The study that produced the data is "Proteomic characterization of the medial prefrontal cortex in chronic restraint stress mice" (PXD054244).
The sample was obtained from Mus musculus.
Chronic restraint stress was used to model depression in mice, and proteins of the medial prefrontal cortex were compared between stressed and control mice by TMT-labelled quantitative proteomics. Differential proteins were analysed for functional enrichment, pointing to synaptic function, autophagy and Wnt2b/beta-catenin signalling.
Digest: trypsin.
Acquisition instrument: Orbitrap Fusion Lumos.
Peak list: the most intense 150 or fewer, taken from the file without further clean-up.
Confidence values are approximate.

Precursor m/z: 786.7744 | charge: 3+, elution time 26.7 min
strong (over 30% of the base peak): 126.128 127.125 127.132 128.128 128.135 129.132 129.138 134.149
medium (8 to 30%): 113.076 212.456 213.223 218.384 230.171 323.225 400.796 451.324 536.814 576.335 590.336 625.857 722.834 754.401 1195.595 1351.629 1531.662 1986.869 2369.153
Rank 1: [TMTpro]-ATM[Oxidation]QTVRAADTNEVVK[TMTpro]
Confidence: tentative
Neutral mass: 2357.301 Da
Ions assigned: 126.13 -> tag reporter; 127.13 -> tag reporter; 127.13 -> tag reporter; 128.13 -> tag reporter; 128.14 -> tag reporter; 129.13 -> tag reporter; 129.14 -> tag reporter; 134.15 -> tag reporter; 451.32 -> y1; 590.34 -> b8²⁺; 625.86 -> b9²⁺